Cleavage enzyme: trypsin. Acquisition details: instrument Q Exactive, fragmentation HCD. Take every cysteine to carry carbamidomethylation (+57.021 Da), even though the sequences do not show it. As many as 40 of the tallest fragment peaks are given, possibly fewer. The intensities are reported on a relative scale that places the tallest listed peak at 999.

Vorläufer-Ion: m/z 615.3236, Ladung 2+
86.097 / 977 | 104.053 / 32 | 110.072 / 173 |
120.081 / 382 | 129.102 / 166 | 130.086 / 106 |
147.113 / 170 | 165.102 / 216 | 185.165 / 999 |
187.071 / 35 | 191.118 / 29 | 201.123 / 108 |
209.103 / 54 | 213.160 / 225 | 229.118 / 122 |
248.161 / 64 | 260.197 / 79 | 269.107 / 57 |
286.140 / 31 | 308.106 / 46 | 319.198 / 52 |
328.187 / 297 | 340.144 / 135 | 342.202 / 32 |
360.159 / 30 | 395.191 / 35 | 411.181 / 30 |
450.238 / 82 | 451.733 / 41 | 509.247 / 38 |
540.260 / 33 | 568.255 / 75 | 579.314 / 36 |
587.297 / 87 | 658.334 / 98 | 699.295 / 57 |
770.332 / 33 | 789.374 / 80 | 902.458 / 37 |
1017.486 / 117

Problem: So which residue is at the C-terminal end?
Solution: Lysine, symbol K.

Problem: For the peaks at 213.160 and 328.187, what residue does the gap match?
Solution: The step is 115.027; aspartate (D) has residue mass 115.027 and matches it.

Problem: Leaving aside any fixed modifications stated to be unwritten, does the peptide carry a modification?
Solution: Nope.

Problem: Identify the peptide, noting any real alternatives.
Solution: VIDLMAHMATK
Match confidence: 99%

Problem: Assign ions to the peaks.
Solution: 86.097 Imm-L/I, 104.053 Imm-M, 110.072 Imm-H, 129.102 y1-18, 130.086 y1-17, 147.113 y1, 185.165 a2, 201.123 int. ID-28, 209.103 int. AH, 213.160 b2, 229.118 int. ID, 248.161 y2, 269.107 int. HM, 319.198 y3, 328.187 b3, 340.144 int. MAH, 342.202 int. IDL, 360.159 int. DLM, 395.191 y7^2, 411.181 int. AHMA, 450.238 y4, 451.733 y8^2, 509.247 y9^2, 587.297 y5, 658.334 y6, 789.374 y7, 902.458 y8, 1017.486 y9

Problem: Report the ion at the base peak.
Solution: mz=185.165; ion=a2; description=the first 2 residues (VI), charge 1+, minus CO

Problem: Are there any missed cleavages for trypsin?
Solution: There are none.

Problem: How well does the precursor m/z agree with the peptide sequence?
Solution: Against the calculated m/z of 615.3227, the error is +1.5 ppm.